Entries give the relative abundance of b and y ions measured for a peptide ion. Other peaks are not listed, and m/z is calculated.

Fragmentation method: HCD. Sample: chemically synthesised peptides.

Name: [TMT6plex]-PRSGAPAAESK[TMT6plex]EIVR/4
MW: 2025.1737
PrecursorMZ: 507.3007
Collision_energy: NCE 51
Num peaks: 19
175.119 100 y(1)+
274.187 10 y(2)+
349.711 9 b(5)++
387.271 17 y(3)+
398.237 5 b(6)++
433.756 15 b(7)++
469.274 9 b(8)++
480.806 5 y(6)++
504.296 8 b(11)+++
516.314 11 y(4)+
533.796 13 b(9)++
545.327 3 y(7)++
547.310 11 b(12)+++
577.312 9 b(10)++
580.845 8 y(8)++
616.364 11 y(9)++
664.890 5 y(10)++
698.415 2 b(5)+
1153.616 3 b(10)+

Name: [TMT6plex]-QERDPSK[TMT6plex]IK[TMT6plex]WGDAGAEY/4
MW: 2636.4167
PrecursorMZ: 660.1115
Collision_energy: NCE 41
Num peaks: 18
182.081 72 y(1)+
322.190 20 b(3)++
358.229 16 b(1)+
379.703 100 b(4)++
428.230 1 b(5)++
487.271 18 b(2)+
590.700 4 b(9)+++
650.375 6 b(7)++
671.733 4 b(11)+++
706.917 7 b(8)++
710.075 49 b(12)+++
733.755 7 b(13)+++
752.762 27 b(14)+++
758.399 35 b(4)+
776.441 7 b(15)+++
819.455 4 b(16)+++
940.520 3 y(13)++
942.484 2 b(6)+